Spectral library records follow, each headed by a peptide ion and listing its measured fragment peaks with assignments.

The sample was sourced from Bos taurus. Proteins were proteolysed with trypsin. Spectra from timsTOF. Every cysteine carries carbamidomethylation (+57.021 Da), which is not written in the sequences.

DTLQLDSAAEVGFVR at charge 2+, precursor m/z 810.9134
306.065 0.16
312.155 0.24 "b3-H2O"
327.127 0.15
347.199 0.13
349.154 0.10
364.178 0.11
431.235 0.12
441.198 0.10 "b4-NH3"
458.220 0.42 "b4"
460.201 0.09
460.232 0.09
478.277 0.42 "y4"
499.232 0.09
526.287 0.13
531.245 0.11
544.257 0.12
567.571 0.11
571.305 0.19 "b5"
577.339 0.47 "y5"
583.765 0.13
586.277 0.16
590.302 0.11
594.257 0.12
596.326 0.11
619.796 0.10
637.330 0.34 "y12-H2O 2+"
646.329 0.35 "y12 2+"
646.838 0.10
648.313 0.09
660.844 0.11
665.575 0.14
686.329 0.33 "b6"
693.543 0.09
702.867 0.09 "y13 2+"
706.383 0.69 "y6"
713.285 0.11
738.351 0.09
745.381 0.18
748.357 0.13
757.865 0.12
763.408 0.09
773.394 0.09
777.421 0.42 "y7"
788.923 0.10
799.401 0.14
803.346 0.12
803.404 0.10
805.698 0.12
826.384 0.12 "b8-H2O"
847.933 0.09
848.462 0.53 "y8"
897.419 0.12 "b9-H2O"
935.496 0.53 "y9"
936.475 0.20
949.768 0.12
1027.452 0.17 "b10-NH3"
1050.516 0.71 "y10"
1108.497 0.10
1163.597 1.00 "y11"
1167.541 0.15
1275.641 0.12
1291.670 0.13 "y12"
1561.690 0.22
1620.741 0.22
Est. probability: 99%